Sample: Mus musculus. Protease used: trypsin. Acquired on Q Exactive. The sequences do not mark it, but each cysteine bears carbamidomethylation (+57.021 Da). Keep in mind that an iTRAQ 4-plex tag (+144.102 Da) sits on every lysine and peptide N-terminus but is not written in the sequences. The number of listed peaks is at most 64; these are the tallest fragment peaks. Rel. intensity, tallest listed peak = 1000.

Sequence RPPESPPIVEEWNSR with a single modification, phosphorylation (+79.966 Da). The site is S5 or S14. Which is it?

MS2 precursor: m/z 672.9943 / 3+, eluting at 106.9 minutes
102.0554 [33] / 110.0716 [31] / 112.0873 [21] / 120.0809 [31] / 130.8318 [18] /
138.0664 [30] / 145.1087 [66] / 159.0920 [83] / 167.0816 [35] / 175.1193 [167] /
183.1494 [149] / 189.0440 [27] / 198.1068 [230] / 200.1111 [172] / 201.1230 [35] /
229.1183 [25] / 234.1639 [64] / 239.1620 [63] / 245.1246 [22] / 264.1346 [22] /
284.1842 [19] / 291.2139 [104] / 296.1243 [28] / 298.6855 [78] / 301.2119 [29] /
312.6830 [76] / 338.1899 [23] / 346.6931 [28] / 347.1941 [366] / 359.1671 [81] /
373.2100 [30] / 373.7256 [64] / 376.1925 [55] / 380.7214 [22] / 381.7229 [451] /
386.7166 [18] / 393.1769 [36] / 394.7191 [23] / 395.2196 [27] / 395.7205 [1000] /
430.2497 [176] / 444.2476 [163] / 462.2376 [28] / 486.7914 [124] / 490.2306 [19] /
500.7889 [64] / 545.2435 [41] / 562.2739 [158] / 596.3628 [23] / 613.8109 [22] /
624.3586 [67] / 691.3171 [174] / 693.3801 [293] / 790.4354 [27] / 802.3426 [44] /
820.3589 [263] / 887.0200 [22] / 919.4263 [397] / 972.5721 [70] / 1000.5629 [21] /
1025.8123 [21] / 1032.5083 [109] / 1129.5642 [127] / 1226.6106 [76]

The peptide is RPPES[+79.9663]PPIVEEWNSR; the site is S5. y5 at 691.3171, y6 at 820.3589 and y7 at 919.4263 can be matched with the modification on S5, but not with it on S14.

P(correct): 99%
Peak annotations: y1 +R = 175.1193, y3 +NS = 376.1925, y4 +W = 562.2739, y5 +E = 691.3171, y6 +E = 820.3589, y7 +V = 919.4263, y8 +I = 1032.5083, y9 +P = 1129.5642, y10 +P = 1226.6106, y10++ = 613.8109, b1 +R = 301.2119, b4 +PPE = 624.3586, b4++ = 312.6830, y2-NH3 = 245.1246, y3-NH3 = 359.1671, y4-NH3 = 545.2435, y6-H2O = 802.3426, b5-H3PO4 = 693.3801, b5-H3PO4++ = 347.1941, b6-H3PO4 = 790.4354, b6-H3PO4++ = 395.7205, b7-H3PO4++ = 444.2476, b8-H3PO4 = 1000.5629, b8-H3PO4++ = 500.7889, a4 = 596.3628, VE-CO internal = 201.1230, VE internal = 229.1183, immonium E = 102.0554, immonium R-NH3 = 112.0873, immonium W = 159.0920, whole tag = 145.1087